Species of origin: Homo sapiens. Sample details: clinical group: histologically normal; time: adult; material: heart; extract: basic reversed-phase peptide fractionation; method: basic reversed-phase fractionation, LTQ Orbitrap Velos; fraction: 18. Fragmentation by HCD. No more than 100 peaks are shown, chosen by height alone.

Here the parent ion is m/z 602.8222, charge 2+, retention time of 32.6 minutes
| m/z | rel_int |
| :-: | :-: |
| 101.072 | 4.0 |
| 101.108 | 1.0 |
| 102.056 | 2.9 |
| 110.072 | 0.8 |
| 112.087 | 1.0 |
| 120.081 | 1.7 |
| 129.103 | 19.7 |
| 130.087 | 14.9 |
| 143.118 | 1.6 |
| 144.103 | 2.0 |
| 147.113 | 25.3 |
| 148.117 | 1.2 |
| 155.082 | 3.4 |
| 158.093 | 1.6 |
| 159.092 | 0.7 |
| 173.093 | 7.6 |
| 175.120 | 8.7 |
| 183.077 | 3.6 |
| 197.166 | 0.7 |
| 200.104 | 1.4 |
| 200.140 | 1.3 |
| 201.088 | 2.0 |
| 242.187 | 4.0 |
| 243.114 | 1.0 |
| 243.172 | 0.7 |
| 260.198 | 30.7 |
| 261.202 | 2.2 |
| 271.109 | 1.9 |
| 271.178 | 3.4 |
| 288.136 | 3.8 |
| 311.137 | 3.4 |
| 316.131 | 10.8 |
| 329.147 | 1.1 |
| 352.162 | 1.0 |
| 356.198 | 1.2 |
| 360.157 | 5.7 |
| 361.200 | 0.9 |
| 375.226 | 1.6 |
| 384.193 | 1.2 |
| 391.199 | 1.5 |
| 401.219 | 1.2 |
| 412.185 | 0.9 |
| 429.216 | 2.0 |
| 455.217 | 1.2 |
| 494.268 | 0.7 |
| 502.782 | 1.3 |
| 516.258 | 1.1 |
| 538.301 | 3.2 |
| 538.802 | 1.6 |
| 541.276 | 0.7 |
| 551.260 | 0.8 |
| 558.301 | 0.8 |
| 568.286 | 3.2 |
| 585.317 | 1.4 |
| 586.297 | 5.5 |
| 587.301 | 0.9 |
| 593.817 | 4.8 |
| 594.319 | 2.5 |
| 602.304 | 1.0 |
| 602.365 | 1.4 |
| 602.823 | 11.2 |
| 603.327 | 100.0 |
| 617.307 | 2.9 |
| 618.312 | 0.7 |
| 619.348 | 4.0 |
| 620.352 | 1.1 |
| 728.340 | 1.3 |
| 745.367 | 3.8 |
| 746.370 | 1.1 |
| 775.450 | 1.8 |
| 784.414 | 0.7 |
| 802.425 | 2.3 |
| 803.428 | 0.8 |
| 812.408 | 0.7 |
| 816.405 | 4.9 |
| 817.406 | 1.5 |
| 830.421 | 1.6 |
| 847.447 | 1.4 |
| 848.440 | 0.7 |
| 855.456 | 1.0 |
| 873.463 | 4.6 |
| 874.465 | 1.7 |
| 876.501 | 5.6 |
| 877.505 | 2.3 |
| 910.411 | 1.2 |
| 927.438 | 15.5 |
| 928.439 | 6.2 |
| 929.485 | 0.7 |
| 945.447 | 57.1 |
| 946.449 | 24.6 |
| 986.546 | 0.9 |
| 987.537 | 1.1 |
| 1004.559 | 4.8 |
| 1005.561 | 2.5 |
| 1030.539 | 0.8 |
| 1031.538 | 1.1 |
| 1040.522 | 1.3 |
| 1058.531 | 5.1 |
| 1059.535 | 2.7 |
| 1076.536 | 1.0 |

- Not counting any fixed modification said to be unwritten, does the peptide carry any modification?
  No modifications to list.

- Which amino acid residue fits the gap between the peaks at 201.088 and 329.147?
  The separation is 128.059, consistent with glutamine (Q) at residue mass 128.059.

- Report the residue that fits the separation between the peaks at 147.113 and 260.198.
  The distance between the peaks is 113.085, which fits the residue mass of leucine or isoleucine (L/I), 113.084.

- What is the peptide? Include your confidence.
  1) EAQTRPFDLK (prob. 0.99)

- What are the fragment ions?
  147.113 [y1], 260.198 [y2], 375.226 [y3], 619.348 [y5], 775.450 [y6], 876.501 [y7], 1004.559 [y8], 502.782 [y8 2+], 538.301 [y9 2+], 201.088 [b2], 329.147 [b3], 586.297 [b5], 830.421 [b7], 945.447 [b8], 1058.531 [b9], 129.103 [y1-H2O], 130.087 [y1-NH3], 242.187 [y2-H2O], 243.172 [y2-NH3], 986.546 [y8-H2O], 987.537 [y8-NH3], 494.268 [y8-NH3 2+], 183.077 [b2-H2O], 311.137 [b3-H2O], 412.185 [b4-H2O], 568.286 [b5-H2O], 812.408 [b7-H2O], 927.438 [b8-H2O], 1040.522 [b9-H2O], 102.056 [a1], 173.093 [a2], 558.301 [a5], 802.425 [a7], 1030.539 [a9], 593.817 [parent-H2O 2+], 602.823 [parent 2+], 200.104 [internal AQ], 360.157 [internal PFD], 516.258 [internal RPFD], 101.072 [Q immonium], 101.108 [K immonium], 112.087 [R-NH3 immonium], 120.081 [F immonium], 148.117 [y1 M+1], 261.202 [y2 M+1], 538.802 [y9 2+ M+1], 587.301 [b5 M+1], 594.319 [parent-H2O 2+ M+1], 620.352 [y5 M+1], 803.428 [a7 M+1], 877.505 [y7 M+1], 928.439 [b8-H2O M+1], 946.449 [b8 M+1], 1005.561 [y8 M+1], 1059.535 [b9 M+1]

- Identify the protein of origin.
  Myosin-7 (MYH7, P12883), residues 25 to 34.

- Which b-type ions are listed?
  b2, b3, b5, b7, b8 and b9.

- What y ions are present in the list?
  y1, y2, y3, y5, y6, y7, y8 and y9.

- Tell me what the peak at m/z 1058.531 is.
  The peak at m/z 1058.531 is the ion b9, which here means the first 9 residues (EAQTRPFDL), charge 1+.